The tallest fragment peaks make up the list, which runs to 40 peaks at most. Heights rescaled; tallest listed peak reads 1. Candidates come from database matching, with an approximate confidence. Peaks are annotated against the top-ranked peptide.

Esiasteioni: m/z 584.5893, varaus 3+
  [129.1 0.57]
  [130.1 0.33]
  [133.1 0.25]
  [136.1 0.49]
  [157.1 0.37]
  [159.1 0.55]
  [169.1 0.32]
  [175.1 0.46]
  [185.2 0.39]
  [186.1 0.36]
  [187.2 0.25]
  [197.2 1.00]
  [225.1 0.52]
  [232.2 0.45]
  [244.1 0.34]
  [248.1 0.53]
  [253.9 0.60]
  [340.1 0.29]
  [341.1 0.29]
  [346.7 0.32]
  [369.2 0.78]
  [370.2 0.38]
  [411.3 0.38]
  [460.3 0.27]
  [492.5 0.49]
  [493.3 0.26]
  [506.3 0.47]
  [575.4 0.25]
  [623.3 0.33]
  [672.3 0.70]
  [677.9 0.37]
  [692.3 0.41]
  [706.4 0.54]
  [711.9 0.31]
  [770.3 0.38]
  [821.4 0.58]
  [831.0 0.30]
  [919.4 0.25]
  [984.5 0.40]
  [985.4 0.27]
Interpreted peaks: 136.1: Y immonium | 157.1: y1-H2O | 159.1: W immonium | 175.1: y1 | 185.2: y3^2+ | 197.2: a2 | 225.1: b2 | 232.2: y2 | 253.9: y4^2+ | 340.1: b3 | 346.7: y6^2+ | 369.2: y3 | 411.3: y7^2+ | 506.3: y4 | 692.3: y6 | 821.4: y7 | 984.5: y8 | 985.4: y8 13C
Putative peptide: [Ammonia-loss]-QIDQNWYEGEHHGR
Est. probability: 0.99
Modified residues: ammonia loss on the N-terminus
Chemical formula: C76H102N24O25
Calculated mass: 1750.7448 Da
Precursor error: +0.7 ppm
Neutral mass: 1750.746 Da

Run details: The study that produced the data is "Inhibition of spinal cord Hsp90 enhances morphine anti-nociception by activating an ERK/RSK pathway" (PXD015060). The sample was sourced from Mus musculus. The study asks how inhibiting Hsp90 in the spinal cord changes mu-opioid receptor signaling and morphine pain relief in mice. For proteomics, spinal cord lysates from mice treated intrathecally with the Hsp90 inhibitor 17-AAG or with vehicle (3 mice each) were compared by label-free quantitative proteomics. Conditions of this sample: material: spinal cord lysate; extract: SDS-PAGE gel slice, in-gel trypsin digest. The data come from Orbitrap Fusion Lumos. Expect fragment mass errors of up to 0.5 m/z.